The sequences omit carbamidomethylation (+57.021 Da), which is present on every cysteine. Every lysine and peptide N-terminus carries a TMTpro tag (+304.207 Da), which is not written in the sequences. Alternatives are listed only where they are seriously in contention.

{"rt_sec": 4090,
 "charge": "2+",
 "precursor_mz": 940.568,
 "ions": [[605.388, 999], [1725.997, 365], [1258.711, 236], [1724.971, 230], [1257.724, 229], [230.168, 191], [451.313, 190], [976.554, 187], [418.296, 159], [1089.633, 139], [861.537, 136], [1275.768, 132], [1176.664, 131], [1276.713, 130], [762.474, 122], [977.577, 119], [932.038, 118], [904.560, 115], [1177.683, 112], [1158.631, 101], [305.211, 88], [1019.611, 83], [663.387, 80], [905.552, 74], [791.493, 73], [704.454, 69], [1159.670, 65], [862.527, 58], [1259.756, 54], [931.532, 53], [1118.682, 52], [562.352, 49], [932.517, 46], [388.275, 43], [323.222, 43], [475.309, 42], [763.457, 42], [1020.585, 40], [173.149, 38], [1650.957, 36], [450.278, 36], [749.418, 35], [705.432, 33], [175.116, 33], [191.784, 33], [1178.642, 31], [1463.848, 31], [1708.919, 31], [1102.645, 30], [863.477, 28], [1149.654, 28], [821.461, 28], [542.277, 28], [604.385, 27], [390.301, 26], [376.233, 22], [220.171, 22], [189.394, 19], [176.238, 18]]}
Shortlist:
  LGSTVVDLSVPGK, very strong
Mods: only the fixed ones
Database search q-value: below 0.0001
Precursor neutral mass: 1879.121 Da
Fragment annotation: tag ion (305.21); a1 (390.30); b1 (418.30); y1 (451.31); b2 (475.31); b3 (562.35); y3 (605.39); b4 (663.39); y4 (704.45); b5 (762.47); y5 (791.49); b6 (861.54); y6 (904.56); p-NH3++ (932.04); b7 (976.55); y7 (1019.61); b8 (1089.63); y8 (1118.68); b9 (1176.66); b10-H2O (1257.72); b10 (1275.77)

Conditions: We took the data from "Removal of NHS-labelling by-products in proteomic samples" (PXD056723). Organisms in this study: Homo sapiens and Bos taurus. Sample conditions: strain: Expi293; material: cell line tryptic peptides; treatment: Tris quench. The protein sample was treated with trypsin for digestion. The instrument was Orbitrap Ascend, and the fragmentation method was HCD.